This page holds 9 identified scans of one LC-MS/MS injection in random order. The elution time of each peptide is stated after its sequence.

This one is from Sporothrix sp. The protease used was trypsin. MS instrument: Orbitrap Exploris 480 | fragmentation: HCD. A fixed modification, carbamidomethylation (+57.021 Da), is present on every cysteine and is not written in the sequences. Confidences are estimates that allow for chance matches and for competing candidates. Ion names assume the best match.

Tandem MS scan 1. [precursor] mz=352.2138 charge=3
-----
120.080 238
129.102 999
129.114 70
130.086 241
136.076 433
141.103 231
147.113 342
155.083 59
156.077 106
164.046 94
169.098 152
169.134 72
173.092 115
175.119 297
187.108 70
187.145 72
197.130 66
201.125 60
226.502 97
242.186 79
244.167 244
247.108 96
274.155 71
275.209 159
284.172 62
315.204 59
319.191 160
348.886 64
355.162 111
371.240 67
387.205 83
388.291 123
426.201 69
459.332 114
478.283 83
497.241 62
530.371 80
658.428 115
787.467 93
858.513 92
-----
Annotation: y1 at 147.113; y2 at 275.209; y3 at 388.291; y4 at 459.332; y5 at 530.371; y7 at 658.428; y8 at 787.467; y9 at 858.513; y10^2 at 478.283; y10^3 at 319.191; b2 at 197.130; y1-H2O at 129.102; y1-NH3 at 130.086; a2 at 169.134; internal-PAEG at 355.162; internal-PAEGA at 426.201; internal-PAEGAA at 497.241
Likeliest peptide: VPAEGAAALKK 99%
Elution time: 20.2 minutes

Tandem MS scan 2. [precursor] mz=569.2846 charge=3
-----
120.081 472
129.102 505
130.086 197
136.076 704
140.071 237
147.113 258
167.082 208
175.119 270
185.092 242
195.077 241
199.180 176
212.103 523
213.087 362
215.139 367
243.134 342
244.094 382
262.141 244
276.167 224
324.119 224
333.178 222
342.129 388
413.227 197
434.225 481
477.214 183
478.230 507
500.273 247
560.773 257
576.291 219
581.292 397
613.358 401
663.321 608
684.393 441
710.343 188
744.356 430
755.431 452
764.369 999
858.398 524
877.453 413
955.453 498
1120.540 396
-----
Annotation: y1 at 175.119; y2 at 276.167; y3 at 413.227; y4 at 576.291; y5 at 663.321; y6 at 764.369; y7 at 877.453; y10 at 1120.540; y10^2 at 560.773; b2-H2O at 213.087; b3-H2O at 342.129; internal-GGE at 244.094; Y immonium at 136.076
Likeliest peptide: ETELLGGELTSYHTR 99%
Elution time: 61.8 minutes

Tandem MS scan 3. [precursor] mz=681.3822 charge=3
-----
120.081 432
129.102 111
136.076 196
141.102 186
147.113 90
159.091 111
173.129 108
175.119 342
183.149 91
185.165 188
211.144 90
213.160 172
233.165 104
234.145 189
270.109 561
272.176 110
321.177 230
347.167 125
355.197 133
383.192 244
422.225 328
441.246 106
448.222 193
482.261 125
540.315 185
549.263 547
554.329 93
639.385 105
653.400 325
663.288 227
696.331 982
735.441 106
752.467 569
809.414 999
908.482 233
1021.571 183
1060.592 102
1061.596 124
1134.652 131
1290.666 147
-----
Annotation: y1 at 175.119; y3 at 347.167; y5 at 549.263; y6 at 696.331; y7 at 809.414; y8 at 908.482; y12 at 1290.666; b2 at 213.160; b5 at 540.315; b6 at 653.400; b7 at 752.467; b10 at 1021.571; b11 at 1134.652; b7-NH3 at 735.441; a2 at 185.165; internal-PGD at 270.109; internal-PGDL at 383.192; internal-LAQQ at 441.246; internal-PGDLV at 482.261; F immonium at 120.081
Likeliest peptide: VLAQQLVPGDLVLFTTGDR 99%
Elution time: 93.1 minutes

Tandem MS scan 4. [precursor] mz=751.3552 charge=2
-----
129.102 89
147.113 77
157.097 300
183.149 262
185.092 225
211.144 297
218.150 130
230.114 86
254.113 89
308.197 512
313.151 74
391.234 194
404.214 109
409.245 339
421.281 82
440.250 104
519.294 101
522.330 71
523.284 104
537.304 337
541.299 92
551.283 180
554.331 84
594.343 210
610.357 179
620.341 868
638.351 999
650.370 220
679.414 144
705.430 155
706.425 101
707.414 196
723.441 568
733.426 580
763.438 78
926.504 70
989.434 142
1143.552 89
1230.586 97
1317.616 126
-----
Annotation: y1 at 147.113; y2 at 218.150; y4 at 404.214; y5 at 551.283; y7 at 763.438; y8 at 926.504; y10 at 1143.552; y11 at 1230.586; y12 at 1317.616; b2 at 185.092; y1-H2O at 129.102; b3-H2O at 254.113; a2 at 157.097
Likeliest peptide: SPSSGCYIVFGEAK 99%
Elution time: 61.6 minutes

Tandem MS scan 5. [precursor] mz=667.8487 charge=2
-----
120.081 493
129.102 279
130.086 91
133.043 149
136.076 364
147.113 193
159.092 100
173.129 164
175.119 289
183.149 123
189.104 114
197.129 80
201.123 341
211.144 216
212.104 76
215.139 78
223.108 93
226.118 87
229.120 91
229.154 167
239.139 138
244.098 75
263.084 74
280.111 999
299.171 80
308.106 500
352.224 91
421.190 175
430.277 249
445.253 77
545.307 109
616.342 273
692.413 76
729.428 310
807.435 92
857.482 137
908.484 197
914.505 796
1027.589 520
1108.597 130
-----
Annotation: y1 at 175.119; y4 at 430.277; y5 at 545.307; y6 at 616.342; y7 at 729.428; y8 at 857.482; y9 at 914.505; y10 at 1027.589; b2 at 308.106; b3 at 421.190; a1 at 133.043; a2 at 280.111; internal-DL-CO at 201.123; internal-DL at 229.120; internal-LGQ at 299.171; F immonium at 120.081
Likeliest peptide: CFLGQLADLAAR 99%
Elution time: 91.9 minutes

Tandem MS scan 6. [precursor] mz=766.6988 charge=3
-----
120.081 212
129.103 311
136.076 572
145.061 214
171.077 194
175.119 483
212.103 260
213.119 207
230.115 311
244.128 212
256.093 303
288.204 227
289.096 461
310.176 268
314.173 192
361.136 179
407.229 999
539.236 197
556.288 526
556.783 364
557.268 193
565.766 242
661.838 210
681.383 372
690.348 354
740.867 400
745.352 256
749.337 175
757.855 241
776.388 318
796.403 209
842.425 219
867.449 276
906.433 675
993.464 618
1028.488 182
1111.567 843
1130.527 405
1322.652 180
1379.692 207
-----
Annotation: y1 at 175.119; y2 at 288.204; y5 at 681.383; y6 at 796.403; y7 at 867.449; y9 at 1111.567; y9^2 at 556.288; y11 at 1322.652; y11^2 at 661.838; y12 at 1379.692; y12^2 at 690.348; y13^2 at 740.867; y14^2 at 776.388; b2 at 145.061; b3-H2O at 256.093; internal-PN at 212.103; internal-ATG at 230.115; internal-TSGD at 361.136; F immonium at 120.081
Likeliest peptide: GSETSGDLATGPNPFADQHQLR 99%
Elution time: 58.5 minutes

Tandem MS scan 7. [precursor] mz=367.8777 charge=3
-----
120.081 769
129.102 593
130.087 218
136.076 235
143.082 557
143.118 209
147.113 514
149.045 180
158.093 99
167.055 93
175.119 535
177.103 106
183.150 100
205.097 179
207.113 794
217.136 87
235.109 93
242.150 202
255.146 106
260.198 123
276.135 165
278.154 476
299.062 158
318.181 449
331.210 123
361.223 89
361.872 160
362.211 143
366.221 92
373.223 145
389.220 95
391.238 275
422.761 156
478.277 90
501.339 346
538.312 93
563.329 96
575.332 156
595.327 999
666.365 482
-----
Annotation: y1 at 175.119; y3 at 331.210; y4 at 478.277; y5 at 575.332; y6^2 at 366.221; y7^2 at 422.761; y1-NH3 at 158.093; b4-H2O^2 at 255.146; parent-H2O^3 at 361.872; F immonium at 120.081
Likeliest peptide: QELRPFGVR 99%
Elution time: 40.7 minutes

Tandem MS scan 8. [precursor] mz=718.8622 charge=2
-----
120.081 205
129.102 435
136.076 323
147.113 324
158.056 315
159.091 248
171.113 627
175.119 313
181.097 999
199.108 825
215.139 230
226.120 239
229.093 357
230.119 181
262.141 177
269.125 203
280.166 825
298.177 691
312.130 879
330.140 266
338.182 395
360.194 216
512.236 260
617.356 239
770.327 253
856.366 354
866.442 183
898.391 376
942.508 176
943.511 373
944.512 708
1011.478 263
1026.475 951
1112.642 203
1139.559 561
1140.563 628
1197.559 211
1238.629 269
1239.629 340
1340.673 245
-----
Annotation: y1 at 147.113; y2 at 262.141; y4 at 512.236; y7 at 856.366; y9 at 1026.475; y10 at 1139.559; y11 at 1238.629; b2 at 199.108; b3 at 298.177; y1-H2O at 129.102; b2-H2O at 181.097; b3-H2O at 280.166; a2 at 171.113; internal-LT at 215.139; Y immonium at 136.076; y10 M+1 at 1140.563; y11 M+1 at 1239.629
Likeliest peptide: PTVLGLTNESYDK 90%
Elution time: 58.9 minutes

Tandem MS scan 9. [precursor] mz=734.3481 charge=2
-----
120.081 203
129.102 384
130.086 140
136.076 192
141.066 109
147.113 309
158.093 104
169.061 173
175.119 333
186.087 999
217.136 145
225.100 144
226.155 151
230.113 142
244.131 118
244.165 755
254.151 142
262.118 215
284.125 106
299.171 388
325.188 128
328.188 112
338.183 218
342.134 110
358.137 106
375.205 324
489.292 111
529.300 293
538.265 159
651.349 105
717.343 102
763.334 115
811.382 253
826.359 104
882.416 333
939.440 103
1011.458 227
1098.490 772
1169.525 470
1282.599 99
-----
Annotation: y1 at 175.119; y2 at 338.183; y4 at 538.265; y5 at 651.349; y6 at 811.382; y7 at 882.416; y8 at 1011.458; y9 at 1098.490; y10 at 1169.525; b2 at 186.087; b3 at 299.171; b2-NH3 at 169.061; a2 at 158.093; Y immonium at 136.076
Likeliest peptide: ANLASEACIAEYR 99%
Elution time: 58.3 minutes